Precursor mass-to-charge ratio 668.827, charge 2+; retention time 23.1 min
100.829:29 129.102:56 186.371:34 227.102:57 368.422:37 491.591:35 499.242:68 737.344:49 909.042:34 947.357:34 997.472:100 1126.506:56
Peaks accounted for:
y7 737.344
y9 +PY 997.472
y9++ 499.242
y10 +E 1126.506
int PE 227.102
Ranking:
* LPEPYFGETGAR, 0.90
Mods: none; Calculated monoisotopic mass: 1335.6459 Da; Intensity explained: 56%; Cleavages seen: 3 of 11; Protein: Tryptophan--tRNA ligase (trpS, A0A4V1GMD9); Protein positions: 177-188; Measured neutral mass: 1335.639 Da

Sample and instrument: The analysed material came from Eubacterium maltosivorans. Recorded for this sample: material: cells; medium: basal medium with 2.5 g/L peptone and 2.5 g/L yeast extract; treatment: carnitine; dose: 20 mM; time: late exponential phase. The protease used was trypsin. The instrument was Orbitrap Exploris 480, and the fragmentation method was HCD.